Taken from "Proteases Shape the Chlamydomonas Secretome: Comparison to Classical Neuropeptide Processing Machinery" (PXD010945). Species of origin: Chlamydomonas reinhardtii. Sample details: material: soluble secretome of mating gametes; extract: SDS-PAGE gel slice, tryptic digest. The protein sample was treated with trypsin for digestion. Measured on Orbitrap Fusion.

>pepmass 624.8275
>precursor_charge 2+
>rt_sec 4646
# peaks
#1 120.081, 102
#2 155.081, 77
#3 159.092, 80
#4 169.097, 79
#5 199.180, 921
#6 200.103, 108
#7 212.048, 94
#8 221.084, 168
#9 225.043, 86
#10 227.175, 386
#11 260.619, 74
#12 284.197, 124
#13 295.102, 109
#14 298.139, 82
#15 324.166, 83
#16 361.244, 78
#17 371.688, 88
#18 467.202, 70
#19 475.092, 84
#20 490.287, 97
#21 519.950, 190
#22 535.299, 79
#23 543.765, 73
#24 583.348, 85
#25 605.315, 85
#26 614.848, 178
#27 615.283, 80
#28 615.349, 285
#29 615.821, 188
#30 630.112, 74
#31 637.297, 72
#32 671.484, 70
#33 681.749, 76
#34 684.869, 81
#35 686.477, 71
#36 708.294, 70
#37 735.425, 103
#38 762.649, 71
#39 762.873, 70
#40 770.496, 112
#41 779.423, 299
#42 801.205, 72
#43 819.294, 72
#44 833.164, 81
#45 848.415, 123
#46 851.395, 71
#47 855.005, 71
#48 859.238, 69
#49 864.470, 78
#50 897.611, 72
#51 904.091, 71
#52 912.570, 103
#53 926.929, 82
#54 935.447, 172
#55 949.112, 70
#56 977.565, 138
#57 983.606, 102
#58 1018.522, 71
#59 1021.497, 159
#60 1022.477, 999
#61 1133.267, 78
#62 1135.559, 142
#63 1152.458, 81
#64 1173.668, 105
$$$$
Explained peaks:
* 361.24 = y3
* 490.29 = y4
* 605.32 = y5
* 848.42 = y7
* 935.45 = y8
* 1022.48 = y9
* 1135.56 = y10
* 227.18 = b2
* 199.18 = a2
* 615.82 = precursor-H2O^2
* 159.09 = immonium W
Proposed peptide: LLSSGWDETIK
ID confidence: 0.99
Mods: none
Calculated mass: 1247.6398 Da
Error: +0.5 ppm
Intensity explained: 39%
Bonds covered: 7 of 10
Measured neutral mass: 1247.640 Da